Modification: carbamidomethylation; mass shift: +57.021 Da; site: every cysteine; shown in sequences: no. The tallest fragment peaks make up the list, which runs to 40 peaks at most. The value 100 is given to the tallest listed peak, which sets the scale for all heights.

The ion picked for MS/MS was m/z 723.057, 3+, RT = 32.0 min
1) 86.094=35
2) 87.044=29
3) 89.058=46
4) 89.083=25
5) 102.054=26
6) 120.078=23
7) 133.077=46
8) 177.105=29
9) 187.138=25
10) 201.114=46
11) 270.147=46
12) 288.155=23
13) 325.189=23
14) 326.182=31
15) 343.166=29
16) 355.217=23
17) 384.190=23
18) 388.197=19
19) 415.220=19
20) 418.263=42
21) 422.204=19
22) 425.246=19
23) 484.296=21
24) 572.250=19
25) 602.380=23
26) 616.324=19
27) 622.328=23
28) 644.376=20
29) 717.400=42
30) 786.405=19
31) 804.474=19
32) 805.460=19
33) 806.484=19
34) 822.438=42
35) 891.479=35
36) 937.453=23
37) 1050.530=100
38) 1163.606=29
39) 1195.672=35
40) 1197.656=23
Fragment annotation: imm L/I = 86.094, imm E = 102.054, int(LSS-H2O) = 270.147, int(LSS) = 288.155, b3 = 343.166, y4 = 418.263, y6 = 602.380, y7 = 717.400, y9 = 891.479, b10 = 1050.530, b11 = 1163.606
Possible sequences: {"DLNLSGHIAEILSSN[Deamidated]AISALK": 0.65}
Neutral mass: 2166.149 Da

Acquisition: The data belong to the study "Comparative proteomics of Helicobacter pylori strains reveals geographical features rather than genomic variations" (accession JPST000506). Conditions of this sample: organism: Helicobacter pylori. The proteins were cleaved with trypsin.